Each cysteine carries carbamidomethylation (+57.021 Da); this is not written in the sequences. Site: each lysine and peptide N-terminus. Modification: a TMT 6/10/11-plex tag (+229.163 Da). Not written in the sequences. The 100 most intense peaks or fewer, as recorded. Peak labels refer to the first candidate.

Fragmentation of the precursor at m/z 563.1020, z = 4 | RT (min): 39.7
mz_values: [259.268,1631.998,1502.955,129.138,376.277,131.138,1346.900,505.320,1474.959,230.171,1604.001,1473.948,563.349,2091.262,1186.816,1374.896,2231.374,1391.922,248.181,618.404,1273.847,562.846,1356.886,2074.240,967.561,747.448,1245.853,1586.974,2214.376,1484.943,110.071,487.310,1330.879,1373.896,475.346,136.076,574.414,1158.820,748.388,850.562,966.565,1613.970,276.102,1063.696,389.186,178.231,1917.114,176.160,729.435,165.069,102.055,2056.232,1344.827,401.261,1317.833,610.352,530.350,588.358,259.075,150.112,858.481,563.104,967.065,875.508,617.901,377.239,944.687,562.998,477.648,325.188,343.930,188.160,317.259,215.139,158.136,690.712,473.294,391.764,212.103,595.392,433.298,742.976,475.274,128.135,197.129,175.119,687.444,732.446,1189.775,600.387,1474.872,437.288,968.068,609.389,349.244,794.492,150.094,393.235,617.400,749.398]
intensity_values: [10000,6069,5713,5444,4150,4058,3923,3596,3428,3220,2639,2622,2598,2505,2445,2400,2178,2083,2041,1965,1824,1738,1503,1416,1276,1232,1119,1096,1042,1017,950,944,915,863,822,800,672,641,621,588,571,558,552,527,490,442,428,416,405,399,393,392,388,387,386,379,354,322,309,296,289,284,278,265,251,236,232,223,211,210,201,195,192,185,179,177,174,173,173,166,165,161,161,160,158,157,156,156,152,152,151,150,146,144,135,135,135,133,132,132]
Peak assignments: 376.277 is y1 +K, 505.320 is y2 +E, 618.404 is y3 +L, 747.448 is y4 +E, 875.508 is y5 +Q, 944.687 is b2 +KK, 1186.816 is b4 +IE, 1273.847 is b5 +S, 1374.896 is b6 +T, 1502.955 is b7 +Q, 1631.998 is b8 +E, 487.310 is y2-H2O, 600.387 is y3-H2O, 729.435 is y4-H2O, 858.481 is y5-NH3, 1356.886 is b6-H2O, 1484.943 is b7-H2O, 742.976 is b7-H2O²⁺, 1158.820 is a4, 1245.853 is a5, 1346.900 is a6, 1474.959 is a7, 1604.001 is a8, 563.104 is p⁴⁺, 102.055 is imm E, 230.171 is cleaved tag, 128.135 is tag reporter, 129.138 is tag reporter, 131.138 is tag reporter
ID: KKIESTQELEK
Confidence in the match: 99%
Mods: only the fixed ones | Mass error: -1.1 ppm | Share of listed intensity explained: 54% | Backbone bonds with an ion: 8 of 10 | Protein match: Thioredoxin-like protein YtpP (ytpP, O34357) | Taxon: Bacillus subtilis | Residues the ladder does not order: K1-K2, I3-E4

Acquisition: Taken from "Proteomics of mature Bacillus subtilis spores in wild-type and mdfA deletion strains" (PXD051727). The sample originates from Bacillus subtilis PY79. Sample conditions: strain: PY79; material: mature spores; extract: high pH reversed-phase peptide fraction; fraction: 5. Protein digestion was performed with trypsin. The mass spectrometer used for acquisition was Orbitrap Fusion.